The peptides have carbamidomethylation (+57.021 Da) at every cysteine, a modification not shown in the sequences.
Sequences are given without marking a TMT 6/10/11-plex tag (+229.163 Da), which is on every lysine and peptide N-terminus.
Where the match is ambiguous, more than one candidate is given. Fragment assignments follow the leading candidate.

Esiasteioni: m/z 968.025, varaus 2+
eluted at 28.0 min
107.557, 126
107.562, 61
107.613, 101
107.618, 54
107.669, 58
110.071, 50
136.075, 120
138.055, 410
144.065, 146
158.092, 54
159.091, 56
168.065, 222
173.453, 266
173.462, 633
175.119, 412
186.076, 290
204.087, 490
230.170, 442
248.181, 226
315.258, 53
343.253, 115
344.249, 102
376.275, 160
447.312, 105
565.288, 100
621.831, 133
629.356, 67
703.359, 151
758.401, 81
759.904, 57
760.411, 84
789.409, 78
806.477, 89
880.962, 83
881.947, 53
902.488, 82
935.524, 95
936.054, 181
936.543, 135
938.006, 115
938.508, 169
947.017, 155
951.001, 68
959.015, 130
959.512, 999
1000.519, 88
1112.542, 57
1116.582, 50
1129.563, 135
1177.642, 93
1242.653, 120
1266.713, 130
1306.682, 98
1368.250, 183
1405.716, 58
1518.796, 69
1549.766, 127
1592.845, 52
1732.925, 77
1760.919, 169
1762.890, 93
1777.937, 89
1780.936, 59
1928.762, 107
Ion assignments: {"175.119": "y1", "806.477": "y6", "935.524": "y7", "1177.642": "y9", "1306.682": "y10", "1549.766": "y12", "629.356": "b3", "758.401": "b4", "1000.519": "b6", "1129.563": "b7", "565.288": "b7^2", "1242.653": "b8", "621.831": "b8^2", "1405.716": "b9", "703.359": "b9^2", "1518.796": "b10", "759.904": "b10^2", "1760.919": "b12", "880.962": "b12^2", "158.092": "y1-NH3", "1112.542": "b7-NH3", "1732.925": "a12", "959.015": "precursor-H2O^2", "959.512": "precursor-NH3^2", "136.075": "imm(Y)", "230.170": "tag ion", "760.411": "b10^2+i"}
Assignment: RNEELEELYLLER, 99%
Chemical formula: C82[13C]4H140N21[15N]O28
Matched intensity: 43%
Bond coverage: 9 of 12
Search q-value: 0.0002
From protein: Dynein axonemal intermediate chain 7 (DNAI7, Q6TDU7)
Protein positions: 65-77
Precursor neutral mass: 1934.035 Da
Order not fixed by the main ion series: N2-E3, L5-E6, L11-E12

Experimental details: The sample comes from Homo sapiens. Sample details: material: sperm from semen; clinical group: normal. For digestion, trypsin was used. Note that the data were acquired on Orbitrap Fusion with HCD fragmentation.